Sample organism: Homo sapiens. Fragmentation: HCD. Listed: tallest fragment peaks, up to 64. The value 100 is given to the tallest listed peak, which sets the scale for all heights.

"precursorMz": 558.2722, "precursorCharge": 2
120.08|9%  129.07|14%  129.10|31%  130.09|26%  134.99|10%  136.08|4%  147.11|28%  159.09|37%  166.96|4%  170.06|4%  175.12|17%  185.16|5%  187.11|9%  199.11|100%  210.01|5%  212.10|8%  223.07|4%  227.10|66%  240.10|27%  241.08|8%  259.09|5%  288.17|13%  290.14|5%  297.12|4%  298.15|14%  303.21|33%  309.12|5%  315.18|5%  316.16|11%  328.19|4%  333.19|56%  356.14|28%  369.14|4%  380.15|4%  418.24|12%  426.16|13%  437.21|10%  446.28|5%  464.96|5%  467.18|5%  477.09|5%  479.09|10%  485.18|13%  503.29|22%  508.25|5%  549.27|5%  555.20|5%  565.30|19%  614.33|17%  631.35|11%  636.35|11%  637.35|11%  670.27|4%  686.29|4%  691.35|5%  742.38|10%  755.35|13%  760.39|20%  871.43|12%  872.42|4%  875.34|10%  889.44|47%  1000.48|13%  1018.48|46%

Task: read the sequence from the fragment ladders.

The precursor sits at m/z 558.2722 with charge 2+, so the neutral mass is 1114.530 Da.

The y series goes from the C-terminus, and its starting value is water plus a proton (19.018):
y1 147.11: +128.09 = K
y2 333.19: +186.08 = W
y3 446.28: +113.09 = L/I
y4 503.29: +57.01 = G
y5 631.35: +128.06 = Q
y6 760.39: +129.04 = E
y7 889.44: +129.05 = E
y8 1018.48: +129.04 = E
From the last y ion to the intact peptide (MH+): 97.06 = P

b series, read from the N-terminus, beginning at a proton (1.007):
b2 227.10: +226.09 = a gap that could be E + P
b3 356.14: +129.04 = E
b4 485.18: +129.04 = E
b6 670.27: +185.09 = a gap that could be A + N, or G + Q
From: last b ion; to: whole peptide (MH+ - H2O); difference: 427.26 = a gap that this step does not resolve

With a calculated mass of 1114.529 Da, PEEEQGLWK is the matched peptide. Telling L from I takes more than these masses.

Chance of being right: 99%
Labelled peaks: y1-H2O at 129.10, y1-NH3 at 130.09, y1 at 147.11, imm. W at 159.09, a2 at 199.11, b2 at 227.10, int(EE-H2O) at 241.08, int(EE) at 259.09, y2-H2O at 315.18, y2-NH3 at 316.16, y2 at 333.19, b3 at 356.14, y3 at 446.28, b4-H2O at 467.18, b4 at 485.18, y4 at 503.29, parent-H2O++ at 549.27, y5-NH3 at 614.33, y5 at 631.35, b6 at 670.27, y6-H2O at 742.38, y6 at 760.39, y7-H2O at 871.43, y7-NH3 at 872.42, y7 at 889.44, y8-H2O at 1000.48, y8 at 1018.48